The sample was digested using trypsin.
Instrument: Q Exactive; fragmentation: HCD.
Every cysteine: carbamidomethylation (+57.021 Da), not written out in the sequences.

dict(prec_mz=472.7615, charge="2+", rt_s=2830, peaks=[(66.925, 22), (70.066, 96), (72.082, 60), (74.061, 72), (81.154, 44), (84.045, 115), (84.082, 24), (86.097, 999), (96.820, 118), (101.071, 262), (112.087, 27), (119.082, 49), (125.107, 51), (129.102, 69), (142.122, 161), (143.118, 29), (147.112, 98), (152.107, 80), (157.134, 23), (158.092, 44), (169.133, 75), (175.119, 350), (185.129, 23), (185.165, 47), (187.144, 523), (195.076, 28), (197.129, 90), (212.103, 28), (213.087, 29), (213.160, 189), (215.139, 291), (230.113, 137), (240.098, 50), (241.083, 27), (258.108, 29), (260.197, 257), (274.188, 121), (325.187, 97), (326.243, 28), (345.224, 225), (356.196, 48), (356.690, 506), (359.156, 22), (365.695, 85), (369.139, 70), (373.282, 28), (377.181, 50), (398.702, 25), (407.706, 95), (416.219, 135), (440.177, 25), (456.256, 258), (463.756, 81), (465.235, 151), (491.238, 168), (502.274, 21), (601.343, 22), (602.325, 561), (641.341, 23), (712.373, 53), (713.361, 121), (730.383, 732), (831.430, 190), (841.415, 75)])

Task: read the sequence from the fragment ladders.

The neutral mass of the precursor (m/z 472.7615, 2+) is 943.508 Da.

The y ladder begins at 19.018 (water plus a proton) and is read from the C-terminus:
y1 175.119: +156.101 = R
y2 274.188: +99.069 = V
y3 345.224: +71.036 = A
y5 602.325: +257.101 = a gap that could be A + W, or C(+57.02) + P, or E + Q
y6 730.383: +128.058 = Q
y7 831.430: +101.047 = T
Subtracting the last y ion from MH+: 113.09 = L/I

Combined: LTQ<gap 257.101>AVR. These steps give only the mass of each gap. Leu and Ile weigh the same, so both are written L.

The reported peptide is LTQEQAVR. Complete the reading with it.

- EQ: calculated 257.101, observed 257.101
Its calculated mass is 943.509 Da, and the precursor gives 943.508.

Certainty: 0.99
Ions assigned:
y1 175.12
y2 274.19
y3 345.22
y5 602.33
y6 730.38
y6++ 365.70
y7 831.43
y7++ 416.22
b2 215.14
y1-NH3 158.09
y4-NH3 456.26
y6-H2O 712.37
y6-NH3 713.36
y6-H2O++ 356.69
y7-NH3++ 407.71
b2-H2O 197.13
b3-H2O 325.19
a2 187.14
parent-H2O++ 463.76
internal TQ-H2O 212.10
internal TQ 230.11
internal QE-H2O 240.10
internal QE 258.11
internal TQE 359.16
immonium V 72.08
immonium T 74.06
immonium E-H2O 84.05
immonium L/I 86.10
immonium Q 101.07
immonium R-NH3 112.09